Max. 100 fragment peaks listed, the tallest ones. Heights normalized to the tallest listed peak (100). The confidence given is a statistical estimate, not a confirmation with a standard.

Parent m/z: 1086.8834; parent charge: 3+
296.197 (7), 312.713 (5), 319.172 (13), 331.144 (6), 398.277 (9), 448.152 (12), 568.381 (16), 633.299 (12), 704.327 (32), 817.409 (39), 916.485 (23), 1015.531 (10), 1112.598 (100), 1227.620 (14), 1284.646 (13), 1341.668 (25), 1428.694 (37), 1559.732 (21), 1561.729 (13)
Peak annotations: int PVV 296.20; y3 319.17; int C[Carbamidomethyl]VA 331.14; b4 398.28; b6 568.38; y6 633.30; y7 704.33; y8 817.41; y9 916.49; y10 1015.53; y11 1112.60; y12 1227.62; y13 1284.65; y14 1341.67; y15 1428.69; y16 1559.73
Best candidate: GKVIGIDLGTTNSC[Carbamidomethyl]VAIMSGGDPVVIANAEGSR - very likely
Mods: carbamidomethylation on C14
Calculated mass: 3257.6384 Da
Precursor mass error: -3.1 ppm
Share of listed intensity explained: 93%
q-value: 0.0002
Protein: Chaperone protein DnaK (dnaK, A0A0K2GDF1)
Protein's organism: Nitrospira moscoviensis
Precursor neutral mass: 3257.628 Da

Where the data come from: The sample material stems from Nitrospira moscoviensis. The protein sample was treated with trypsin for digestion. The measurements were made on Q Exactive.